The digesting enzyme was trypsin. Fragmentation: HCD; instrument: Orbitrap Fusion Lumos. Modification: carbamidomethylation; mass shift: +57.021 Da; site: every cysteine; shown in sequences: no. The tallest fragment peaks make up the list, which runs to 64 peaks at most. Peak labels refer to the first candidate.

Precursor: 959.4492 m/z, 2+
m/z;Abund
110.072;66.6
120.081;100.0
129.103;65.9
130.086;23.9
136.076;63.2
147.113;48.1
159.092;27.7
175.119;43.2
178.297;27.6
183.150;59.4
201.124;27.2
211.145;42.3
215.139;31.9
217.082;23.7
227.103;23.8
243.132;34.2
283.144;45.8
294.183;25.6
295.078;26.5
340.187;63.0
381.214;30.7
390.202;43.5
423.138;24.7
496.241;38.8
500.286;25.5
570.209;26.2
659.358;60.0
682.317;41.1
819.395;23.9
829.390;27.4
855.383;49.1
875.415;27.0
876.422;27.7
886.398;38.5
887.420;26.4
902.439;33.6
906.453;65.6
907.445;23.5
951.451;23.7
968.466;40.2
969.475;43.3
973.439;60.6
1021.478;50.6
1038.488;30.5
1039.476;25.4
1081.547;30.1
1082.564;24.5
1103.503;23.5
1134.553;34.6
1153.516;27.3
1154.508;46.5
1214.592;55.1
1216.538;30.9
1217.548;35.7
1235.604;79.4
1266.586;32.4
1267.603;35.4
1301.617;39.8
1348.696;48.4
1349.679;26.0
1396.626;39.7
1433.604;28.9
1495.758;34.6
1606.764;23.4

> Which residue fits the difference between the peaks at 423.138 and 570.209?
The residue matching the gap of 147.071 is phenylalanine (F), residue mass 147.068.

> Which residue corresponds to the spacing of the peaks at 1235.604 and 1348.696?
The distance between the peaks is 113.092, which fits the residue mass of leucine or isoleucine (L/I), 113.084.

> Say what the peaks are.
120.081 → imm. F
175.119 → y1
295.078 → b2
423.138 → b3
570.209 → b4
906.453 → y9
1021.478 → y10
1134.553 → y11
1235.604 → y12
1348.696 → y13
1495.758 → y14
1606.764 → y15-NH3

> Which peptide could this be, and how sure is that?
{"M[+15.9949]M[+15.9949]QFLTLDGTFGNPASR": 0.99}

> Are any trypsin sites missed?
Missed cleavages: none.

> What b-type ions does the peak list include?
b2, b3 and b4.